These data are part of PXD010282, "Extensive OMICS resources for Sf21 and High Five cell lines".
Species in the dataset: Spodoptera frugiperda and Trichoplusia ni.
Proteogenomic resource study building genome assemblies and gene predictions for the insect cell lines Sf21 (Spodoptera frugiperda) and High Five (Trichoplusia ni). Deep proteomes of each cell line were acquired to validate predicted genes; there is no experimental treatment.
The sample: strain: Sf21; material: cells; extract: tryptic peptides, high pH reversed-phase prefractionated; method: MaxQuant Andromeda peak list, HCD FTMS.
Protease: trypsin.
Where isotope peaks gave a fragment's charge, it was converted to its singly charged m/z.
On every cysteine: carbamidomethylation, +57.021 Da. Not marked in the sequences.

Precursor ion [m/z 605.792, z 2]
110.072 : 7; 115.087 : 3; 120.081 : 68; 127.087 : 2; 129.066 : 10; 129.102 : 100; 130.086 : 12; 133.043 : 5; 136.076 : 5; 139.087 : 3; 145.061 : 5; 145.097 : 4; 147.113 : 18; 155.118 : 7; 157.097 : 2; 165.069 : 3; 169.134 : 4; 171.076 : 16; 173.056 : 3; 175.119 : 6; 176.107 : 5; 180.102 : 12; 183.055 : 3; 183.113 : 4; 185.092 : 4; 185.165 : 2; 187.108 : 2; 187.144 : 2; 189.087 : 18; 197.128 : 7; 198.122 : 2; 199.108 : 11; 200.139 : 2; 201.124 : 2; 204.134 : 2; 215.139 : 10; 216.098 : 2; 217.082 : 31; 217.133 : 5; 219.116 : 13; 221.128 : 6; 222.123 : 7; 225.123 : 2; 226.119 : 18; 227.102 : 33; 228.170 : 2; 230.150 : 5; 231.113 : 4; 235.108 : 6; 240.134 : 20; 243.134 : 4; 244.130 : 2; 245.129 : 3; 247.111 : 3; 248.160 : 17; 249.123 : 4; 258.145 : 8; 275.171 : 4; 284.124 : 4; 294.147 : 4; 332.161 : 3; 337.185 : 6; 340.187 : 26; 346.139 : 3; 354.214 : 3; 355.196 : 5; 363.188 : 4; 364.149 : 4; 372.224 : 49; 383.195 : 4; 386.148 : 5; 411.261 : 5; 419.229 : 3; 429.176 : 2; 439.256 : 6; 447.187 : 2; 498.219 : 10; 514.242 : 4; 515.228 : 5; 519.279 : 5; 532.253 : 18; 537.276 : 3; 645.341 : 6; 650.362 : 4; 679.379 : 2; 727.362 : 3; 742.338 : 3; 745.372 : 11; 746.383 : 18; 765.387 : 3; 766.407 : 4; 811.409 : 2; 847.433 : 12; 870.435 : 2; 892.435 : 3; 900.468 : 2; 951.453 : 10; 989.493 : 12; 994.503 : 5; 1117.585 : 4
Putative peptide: TDFTTICPQK
Confidence: confident
Other candidates: none
Modified residues: only the fixed ones | Formula: C52H83N13O18S | Calculated mass: 1209.5700 Da | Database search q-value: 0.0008 | Observed mass: 1209.569 Da | Residues the ladder does not order: T1-D2
Peaks accounted for: 120.081: immonium F | 129.102: y1-H2O | 130.086: y1-NH3 | 133.043: immonium C(cam) | 147.113: y1 | 189.087: a2 | 217.082: b2 | 258.145: y2-NH3 | 275.171: y2 | 346.139: b3-H2O | 354.214: y3-H2O | 355.196: y3-NH3 | 364.149: b3 | 372.224: y3 | 386.148: internal CPQ | 447.187: b4-H2O | 514.242: y4-H2O | 515.228: y4-NH3 | 532.253: y4 | 645.341: y5 | 746.383: y6 | 847.433: y7 | 994.503: y8